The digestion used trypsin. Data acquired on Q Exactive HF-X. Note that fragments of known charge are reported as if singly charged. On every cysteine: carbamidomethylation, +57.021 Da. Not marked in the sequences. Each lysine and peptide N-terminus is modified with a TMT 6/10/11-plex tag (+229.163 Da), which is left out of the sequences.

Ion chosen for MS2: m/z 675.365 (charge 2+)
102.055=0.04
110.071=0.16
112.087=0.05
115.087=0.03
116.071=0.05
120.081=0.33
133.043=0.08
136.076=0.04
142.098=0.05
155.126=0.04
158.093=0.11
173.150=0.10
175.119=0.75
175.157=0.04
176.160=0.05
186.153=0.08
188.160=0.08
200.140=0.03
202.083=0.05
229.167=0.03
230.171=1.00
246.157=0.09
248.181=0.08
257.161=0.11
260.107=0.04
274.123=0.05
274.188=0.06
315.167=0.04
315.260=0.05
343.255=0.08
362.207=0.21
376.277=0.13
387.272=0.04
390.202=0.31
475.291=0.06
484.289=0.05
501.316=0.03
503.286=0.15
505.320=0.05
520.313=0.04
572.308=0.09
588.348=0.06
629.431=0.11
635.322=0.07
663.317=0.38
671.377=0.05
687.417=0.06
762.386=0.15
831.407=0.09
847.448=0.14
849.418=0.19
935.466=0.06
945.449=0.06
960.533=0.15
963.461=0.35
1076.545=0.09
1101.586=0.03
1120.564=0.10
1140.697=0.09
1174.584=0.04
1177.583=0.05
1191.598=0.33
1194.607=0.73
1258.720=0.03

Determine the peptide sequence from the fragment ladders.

The neutral mass of the precursor (m/z 675.365, 2+) is 1348.715 Da.

y-ion series, C-terminus onward, starting at 19.018 (water plus a proton):
y1 175.119: +156.101 = R
y2 274.188: +99.069 = V
y3 387.272: +113.084 = L/I
y4 501.316: +114.044 = N
y5 588.348: +87.032 = S
y6 687.417: +99.069 = V
y7 847.448: +160.031 = C(+57.02)
y8 960.533: +113.085 = L/I
From: last y ion; to: whole peptide (MH+); difference: 389.19 = C(+57.02) with the terminal +229.16

b series | from N-terminus | start H+ (1.007):
b1 390.202: +389.195 = C(+57.02) with the terminal +229.16
b2 503.286: +113.084 = L/I
b3 663.317: +160.031 = C(+57.02)
b4 762.386: +99.069 = V
b5 849.418: +87.032 = S
b6 963.461: +114.043 = N
b7 1076.545: +113.084 = L/I
The gap from the last b ion to the whole peptide (MH+, less water) is 255.17, which corresponds to possibly R + V (order not shown)

Peptide match CICVSNIVR; calc. mass 1348.716 Da. The steps do not tell L from I, so the letters chosen there are not shown by the ladders.

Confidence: very strong, 99%
Annotation: 112.087 [immonium R-NH3]; 133.043 [immonium C(cam)]; 158.093 [y1-NH3]; 175.119 [y1]; 202.083 [int(SN)]; 230.171 [whole tag]; 257.161 [y2-NH3]; 260.107 [int(CV)]; 274.123 [int(IC)]; 274.188 [y2]; 315.167 [int(SNI)]; 362.207 [a1]; 387.272 [y3]; 390.202 [b1]; 475.291 [a2]; 484.289 [y4-NH3]; 501.316 [y4]; 503.286 [b2]; 588.348 [y5]; 635.322 [a3]; 663.317 [b3]; 687.417 [y6]; 762.386 [b4]; 831.407 [b5-H2O]; 847.448 [y7]; 849.418 [b5]; 935.466 [a6]; 945.449 [b6-H2O]; 960.533 [y8]; 963.461 [b6]; 1076.545 [b7]